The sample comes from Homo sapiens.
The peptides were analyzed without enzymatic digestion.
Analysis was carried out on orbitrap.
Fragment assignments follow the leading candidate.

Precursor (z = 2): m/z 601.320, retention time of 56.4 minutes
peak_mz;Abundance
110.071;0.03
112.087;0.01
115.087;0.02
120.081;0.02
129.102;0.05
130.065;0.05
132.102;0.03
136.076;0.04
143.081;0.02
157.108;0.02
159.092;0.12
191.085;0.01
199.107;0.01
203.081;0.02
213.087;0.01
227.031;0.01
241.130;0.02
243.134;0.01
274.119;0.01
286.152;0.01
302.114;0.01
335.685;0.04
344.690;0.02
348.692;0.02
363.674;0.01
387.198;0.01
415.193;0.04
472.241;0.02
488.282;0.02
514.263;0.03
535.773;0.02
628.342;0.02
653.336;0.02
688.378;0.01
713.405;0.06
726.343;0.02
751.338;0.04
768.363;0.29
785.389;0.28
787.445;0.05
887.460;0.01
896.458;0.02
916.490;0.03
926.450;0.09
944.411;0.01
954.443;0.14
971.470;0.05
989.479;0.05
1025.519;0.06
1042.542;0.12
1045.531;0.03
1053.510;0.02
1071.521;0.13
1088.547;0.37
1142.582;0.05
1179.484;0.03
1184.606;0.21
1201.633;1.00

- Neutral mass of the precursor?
  Using (m/z − 1.00728) × 2, the mass is 1200.625 Da.

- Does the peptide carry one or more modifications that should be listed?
  No reportable modification.

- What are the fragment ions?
  1201.633 (precursor); 768.363 (b6-NH3); 785.389 (b6); 954.443 (b7-NH3); 159.092 (imm(W)); 787.445 (y6); 971.470 (b7); 415.193 (b3); 335.685 (b5++); 514.263 (b4); 132.102 (y1); 1045.531 (y8); 916.490 (y7); 535.773 (b8++); 344.690 (y5++); 1053.510 (b8-NH3); 653.336 (b5-NH3); 387.198 (a3); 286.152 (b2); 688.378 (y5); 112.087 (imm(R-NH3))

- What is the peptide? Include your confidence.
  - REEVRDWVL - high

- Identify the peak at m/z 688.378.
  It is y5 at m/z 688.378: the last 5 residues (RDWVL), charge 1+.

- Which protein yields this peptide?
  Intraflagellar transport protein 172 homolog (IFT172, Q9UG01), residues 1642 to 1650.

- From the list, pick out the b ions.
  b2, b3, b4, b5, b6, b7 and b8.

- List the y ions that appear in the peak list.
  y1, y5, y6, y7 and y8.